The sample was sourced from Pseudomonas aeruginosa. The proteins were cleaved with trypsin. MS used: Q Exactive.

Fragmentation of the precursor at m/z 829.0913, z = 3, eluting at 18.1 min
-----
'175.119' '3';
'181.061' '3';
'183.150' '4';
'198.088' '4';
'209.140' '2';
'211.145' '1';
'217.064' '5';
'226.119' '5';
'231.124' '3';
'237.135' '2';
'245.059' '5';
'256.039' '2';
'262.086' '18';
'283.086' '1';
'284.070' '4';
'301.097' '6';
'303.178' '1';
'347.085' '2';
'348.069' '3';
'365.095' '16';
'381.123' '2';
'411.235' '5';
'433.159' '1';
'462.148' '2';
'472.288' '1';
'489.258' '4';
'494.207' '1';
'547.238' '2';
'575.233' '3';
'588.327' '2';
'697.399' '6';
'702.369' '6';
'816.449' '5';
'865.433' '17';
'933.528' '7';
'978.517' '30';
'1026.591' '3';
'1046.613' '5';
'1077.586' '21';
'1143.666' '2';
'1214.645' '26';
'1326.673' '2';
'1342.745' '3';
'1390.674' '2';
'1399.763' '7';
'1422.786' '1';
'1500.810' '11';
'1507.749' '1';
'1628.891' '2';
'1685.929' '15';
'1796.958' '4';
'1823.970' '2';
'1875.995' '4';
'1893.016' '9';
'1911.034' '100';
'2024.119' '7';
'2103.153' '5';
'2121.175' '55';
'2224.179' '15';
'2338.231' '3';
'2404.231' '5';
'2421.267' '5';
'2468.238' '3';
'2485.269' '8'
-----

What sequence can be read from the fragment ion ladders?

With m/z 829.0913 and charge 3+, the precursor has a neutral mass of 2484.252 Da.

Beginning at water plus a proton (19.018), read the y ions from the C-terminus:
y1 175.119: +156.101 = R
y2 303.178: +128.059 = Q
y3 489.258: +186.080 = W
y4 588.327: +99.069 = V
y5 702.369: +114.042 = N
y6 865.433: +163.064 = Y
y7 978.517: +113.084 = L/I
y8 1077.586: +99.069 = V
y9 1214.645: +137.059 = H
y10 1342.745: +128.100 = K
y11 1399.763: +57.018 = G
y12 1500.810: +101.047 = T
y13 1628.891: +128.081 = K
y14 1685.929: +57.038 = G
y16 1911.034: +225.105 = possibly P + Q (order not shown)
y17 2024.119: +113.085 = L/I
y18 2121.175: +97.056 = P
y19 2224.179: +103.004 = C
y20 2338.231: +114.052 = N
How far from the last y ion to MH+? 147.03 = M(+15.99)

b series read N-terminus first; origin at a proton (1.007):
b2 262.086: +261.079 = possibly C(+57.02) + T, or M(+15.99) + N (order not shown)
b3 365.095: +103.009 = C
b4 462.148: +97.053 = P
b5 575.233: +113.085 = L/I
b? 1507.749: +932.516 = a gap, left open

Sequence with mass gaps: M(ox)NCPL[gap 225.105]GKTGKHVLYNVWQR. I and L are not distinguished.

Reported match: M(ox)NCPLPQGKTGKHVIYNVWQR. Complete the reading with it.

225.105: PQ, 225.111 by calculation
Total: 2484.252 Da calculated, 2484.252 Da from the precursor.

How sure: 0.99
Interpreted peaks: 175.119 y1 | 303.178 y2 | 489.258 y3 | 588.327 y4 | 702.369 y5 | 865.433 y6 | 978.517 y7 | 1077.586 y8 | 1214.645 y9 | 1342.745 y10 | 1399.763 y11 | 1500.810 y12 | 1628.891 y13 | 1685.929 y14 | 1911.034 y16 | 2024.119 y17 | 2121.175 y18 | 2224.179 y19 | 2338.231 y20 | 262.086 b2 | 365.095 b3 | 462.148 b4 | 575.233 b5 | 1507.749 b14 | 1796.958 y15-NH3 | 1893.016 y16-H2O | 2103.153 y18-H2O | 198.088 b2-CH4SO | 245.059 b2-NH3 | 301.097 b3-CH4SO | 347.085 b3-H2O | 348.069 b3-NH3 | 1390.674 b13-H2O | 547.238 a5 | 2485.269 precursor | 183.150 int PL-CO | 209.140 int HV-CO | 211.145 int PL | 226.119 int PQ | 237.135 int HV | 411.235 int PQGK